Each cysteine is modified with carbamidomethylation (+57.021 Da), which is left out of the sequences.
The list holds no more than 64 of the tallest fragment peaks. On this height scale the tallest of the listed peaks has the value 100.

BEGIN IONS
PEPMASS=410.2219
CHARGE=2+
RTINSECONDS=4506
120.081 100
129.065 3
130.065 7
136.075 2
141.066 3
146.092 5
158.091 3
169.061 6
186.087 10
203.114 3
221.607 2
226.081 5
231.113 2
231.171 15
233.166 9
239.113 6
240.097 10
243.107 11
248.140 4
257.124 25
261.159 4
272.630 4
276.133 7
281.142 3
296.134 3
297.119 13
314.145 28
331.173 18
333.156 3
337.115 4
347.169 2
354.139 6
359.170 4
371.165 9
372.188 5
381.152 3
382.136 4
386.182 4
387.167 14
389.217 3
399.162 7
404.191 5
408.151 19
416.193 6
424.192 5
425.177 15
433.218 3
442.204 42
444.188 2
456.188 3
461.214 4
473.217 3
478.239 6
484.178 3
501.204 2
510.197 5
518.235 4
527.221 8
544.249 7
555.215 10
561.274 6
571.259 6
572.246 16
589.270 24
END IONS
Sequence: ANQQFLV, more likely than not, 75%
Observed mass: 818.429 Da
Annotated peaks: 231.171 is y2 +LV | 186.087 is b2 +AN | 314.145 is b3 +Q | 442.204 is b4 +Q | 589.270 is b5 +F | 169.061 is b2-17 | 296.134 is b3-18 | 297.119 is b3-17 | 424.192 is b4-18 | 425.177 is b4-17 | 571.259 is b5-18 | 572.246 is b5-17 | 158.091 is a2 | 561.274 is a5 | 233.166 is int(FL-28) | 243.107 is int(NQ) | 248.140 is int(QF-28) | 257.124 is int(QQ) | 261.159 is int(FL) | 276.133 is int(QF) | 371.165 is int(NQQ) | 389.217 is int(QFL) | 404.191 is int(QQF) | 518.235 is int(NQQF) | 120.081 is Imm-F

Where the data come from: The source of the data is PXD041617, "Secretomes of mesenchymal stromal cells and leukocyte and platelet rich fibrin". The sample material stems from Homo sapiens. Sample conditions: material: L-PRF conditioned medium; extract: conditioned medium, 3 kDa ultrafiltration. Digestion protease: trypsin. Fragmentation by HCD; spectra measured on LTQ Orbitrap Elite.